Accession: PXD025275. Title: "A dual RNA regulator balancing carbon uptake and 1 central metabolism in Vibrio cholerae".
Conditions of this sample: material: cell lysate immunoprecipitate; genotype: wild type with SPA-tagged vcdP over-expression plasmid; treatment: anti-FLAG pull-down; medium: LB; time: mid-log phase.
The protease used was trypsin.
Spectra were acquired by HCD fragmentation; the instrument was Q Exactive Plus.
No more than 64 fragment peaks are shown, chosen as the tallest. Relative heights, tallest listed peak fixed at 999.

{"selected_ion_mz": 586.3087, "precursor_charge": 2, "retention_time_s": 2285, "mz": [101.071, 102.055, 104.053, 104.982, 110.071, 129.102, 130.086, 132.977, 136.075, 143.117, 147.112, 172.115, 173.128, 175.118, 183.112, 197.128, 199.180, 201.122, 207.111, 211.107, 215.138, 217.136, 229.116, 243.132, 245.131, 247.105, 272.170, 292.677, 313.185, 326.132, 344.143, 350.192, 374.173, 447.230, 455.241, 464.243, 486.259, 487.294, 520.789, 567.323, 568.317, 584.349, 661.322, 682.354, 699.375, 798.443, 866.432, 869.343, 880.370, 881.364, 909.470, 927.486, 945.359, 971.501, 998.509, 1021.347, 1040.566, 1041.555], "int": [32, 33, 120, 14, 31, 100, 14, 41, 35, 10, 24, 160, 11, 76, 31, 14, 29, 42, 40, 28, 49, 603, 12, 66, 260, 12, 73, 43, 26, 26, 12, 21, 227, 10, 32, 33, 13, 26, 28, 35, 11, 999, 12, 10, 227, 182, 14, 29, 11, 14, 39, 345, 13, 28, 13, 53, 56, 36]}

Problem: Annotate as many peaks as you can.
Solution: 102.055 -> imm. E | 104.053 -> imm. M | 175.118 -> y1 | 201.122 -> int(EV-CO) | 211.107 -> int(EV-H2O) | 215.138 -> int(LE-CO) | 217.136 -> a2 | 229.116 -> int(EV) | 243.132 -> int(LE) | 245.131 -> b2 | 272.170 -> y2 | 292.677 -> y5++ | 313.185 -> int(PSK) | 326.132 -> int(EVD-H2O) | 344.143 -> int(EVD) | 350.192 -> y6++ | 374.173 -> b3 | 464.243 -> y8++ | 487.294 -> y4 | 520.789 -> y9++ | 567.323 -> y5-NH3 | 584.349 -> y5 | 682.354 -> y6-NH3 | 699.375 -> y6 | 798.443 -> y7 | 909.470 -> y8-H2O | 927.486 -> y8 | 1040.566 -> y9

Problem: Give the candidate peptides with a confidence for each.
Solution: MLEVDPSKPR (confidence 99%)

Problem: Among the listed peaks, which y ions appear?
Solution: y1, y2, y4, y5, y6, y7, y8 and y9.

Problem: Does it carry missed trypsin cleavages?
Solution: None.

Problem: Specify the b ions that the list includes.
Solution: b2 and b3.

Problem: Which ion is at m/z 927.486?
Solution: m/z 927.486: y8, the last 8 residues (EVDPSKPR), charge 1+.